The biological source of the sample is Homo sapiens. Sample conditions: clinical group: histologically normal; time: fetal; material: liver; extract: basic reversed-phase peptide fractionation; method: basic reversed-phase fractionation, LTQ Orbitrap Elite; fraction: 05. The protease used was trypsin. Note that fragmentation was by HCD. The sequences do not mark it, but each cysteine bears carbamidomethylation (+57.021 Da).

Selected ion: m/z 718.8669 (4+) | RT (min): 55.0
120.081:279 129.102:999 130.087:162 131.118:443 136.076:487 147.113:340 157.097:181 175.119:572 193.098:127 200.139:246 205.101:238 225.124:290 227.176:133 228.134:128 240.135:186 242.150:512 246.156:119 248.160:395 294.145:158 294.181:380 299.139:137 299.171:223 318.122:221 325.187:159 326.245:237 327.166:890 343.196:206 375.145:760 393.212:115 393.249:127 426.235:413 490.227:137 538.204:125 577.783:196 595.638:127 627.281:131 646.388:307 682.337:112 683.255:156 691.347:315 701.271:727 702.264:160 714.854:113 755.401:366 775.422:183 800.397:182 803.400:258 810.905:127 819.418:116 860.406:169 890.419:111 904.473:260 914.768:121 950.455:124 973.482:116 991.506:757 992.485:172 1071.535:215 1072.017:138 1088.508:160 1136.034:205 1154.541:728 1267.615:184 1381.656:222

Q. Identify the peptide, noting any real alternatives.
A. LQTMKEELDFQKNIYSEELRETK (very high, 99%)

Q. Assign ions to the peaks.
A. {"y1": 147.11, "y2": 248.16, "y5": 646.39, "y6": 775.42, "y7": 904.47, "y8": 991.51, "y9++": 577.78, "y11++": 691.35, "y12++": 755.40, "y13++": 819.42, "y14+++": 595.64, "y17++": 1071.54, "y19+++": 800.40, "b2": 242.15, "b3": 343.20, "b7": 860.41, "b9": 1088.51, "b11++": 682.34, "b13++": 803.40, "y1-H2O": 129.10, "y1-NH3": 130.09, "y8-H2O": 973.48, "y13-NH3++": 810.91, "b2-NH3": 225.12, "b3-H2O": 325.19, "immonium F": 120.08, "immonium Y": 136.08}

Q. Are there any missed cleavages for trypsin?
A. 3 skipped, after K5, K12 and R20.

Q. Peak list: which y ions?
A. y1, y2, y5, y6, y7, y8, y9, y11, y12, y13, y14, y17 and y19.

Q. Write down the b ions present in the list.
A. b2, b3, b7, b9, b11 and b13.

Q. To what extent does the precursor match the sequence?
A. The theoretical value, m/z 718.8654, yields a relative error of +2.1 ppm.